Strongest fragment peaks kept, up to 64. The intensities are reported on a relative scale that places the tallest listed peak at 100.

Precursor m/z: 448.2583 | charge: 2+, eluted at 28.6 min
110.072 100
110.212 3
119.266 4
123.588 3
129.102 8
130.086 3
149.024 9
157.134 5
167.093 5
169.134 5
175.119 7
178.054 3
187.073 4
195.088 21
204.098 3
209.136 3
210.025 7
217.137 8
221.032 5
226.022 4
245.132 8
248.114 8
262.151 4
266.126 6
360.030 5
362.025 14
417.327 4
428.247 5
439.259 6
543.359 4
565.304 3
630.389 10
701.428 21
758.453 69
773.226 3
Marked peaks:
175.119: y1 +R
543.359: y5
630.389: y6 +S
701.428: y7 +A
758.453: y8 +G
195.088: b2 +HG
266.126: b3 +A
565.304: b6 +SLV
248.114: b3-H2O
167.093: a2
439.259: p-H2O++
110.072: imm. H
Call: HGASLVVGR (99%)
PTMs: none; Elemental formula: C38H66N14O11; Theoretical neutral mass: 894.5035 Da; Matched intensity: 69%; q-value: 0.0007; Order taken from the database: L5-V6, V7-G8

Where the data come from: Proteins were cut into peptides with trypsin. The peptide ions were fragmented by HCD; the mass spectrometer was Q Exactive.